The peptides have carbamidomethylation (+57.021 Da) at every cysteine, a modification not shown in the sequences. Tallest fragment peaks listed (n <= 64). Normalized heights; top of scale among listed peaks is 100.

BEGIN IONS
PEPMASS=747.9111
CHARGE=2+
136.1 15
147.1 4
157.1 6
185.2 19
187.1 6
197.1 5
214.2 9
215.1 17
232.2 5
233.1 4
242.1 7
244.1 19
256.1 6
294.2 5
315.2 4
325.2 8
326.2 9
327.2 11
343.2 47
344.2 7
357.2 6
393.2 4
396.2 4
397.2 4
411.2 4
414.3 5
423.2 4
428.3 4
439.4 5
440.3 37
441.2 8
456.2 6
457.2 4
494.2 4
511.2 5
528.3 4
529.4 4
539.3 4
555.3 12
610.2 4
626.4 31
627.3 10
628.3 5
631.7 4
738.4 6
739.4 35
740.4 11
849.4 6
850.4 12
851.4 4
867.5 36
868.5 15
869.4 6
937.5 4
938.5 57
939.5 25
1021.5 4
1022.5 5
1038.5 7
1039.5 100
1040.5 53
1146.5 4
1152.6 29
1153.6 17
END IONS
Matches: {"VDQLTAQLADLAAR[Label:13C(6)15N(4)]": "firm, 99%"}
Mods: a heavy SILAC label on R14
Explained intensity: 82%
Bond coverage: 12 of 13
Protein: Vinculin (VCL, P18206)
Neutral mass: 1493.808 Da
Ion assignments: y1 +R[Label:13C(6)15N(4)] (185.2), y2 +A (256.1), y3 +A (327.2), y4 +L (440.3), y5 +D (555.3), y6 +A (626.4), y7 +L (739.4), y8 +Q (867.5), y9 +A (938.5), y10 +T (1039.5), y11 +L (1152.6), b2 +VD (215.1), b3 +Q (343.2), b4 +L (456.2), b6 +TA (628.3), b8 +QL (869.4), y4-17 (423.2), y8-18 (849.4), y8-17 (850.4), y10-18 (1021.5), y10-17 (1022.5), b2-18 (197.1), b3-18 (325.2), b3-17 (326.2), b5-18 (539.3), b6-18 (610.2), b7-18 (738.4), b10-17 (1038.5), a2 (187.1), a3 (315.2), a4 (428.3), y4 iso1 (441.2), y6 iso1 (627.3), y7 iso1 (740.4), y8 iso1 (868.5), y9 iso1 (939.5), y10 iso1 (1040.5), y11 iso1 (1153.6)

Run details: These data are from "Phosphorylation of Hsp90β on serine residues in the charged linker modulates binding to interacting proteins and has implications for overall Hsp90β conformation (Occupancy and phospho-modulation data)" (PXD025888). The sample is from Homo sapiens. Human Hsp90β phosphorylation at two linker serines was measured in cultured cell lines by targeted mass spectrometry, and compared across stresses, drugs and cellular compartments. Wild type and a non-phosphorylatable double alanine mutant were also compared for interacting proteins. Instrument of acquisition: Orbitrap Fusion. The fragment scans are low resolution (about ±0.5 m/z).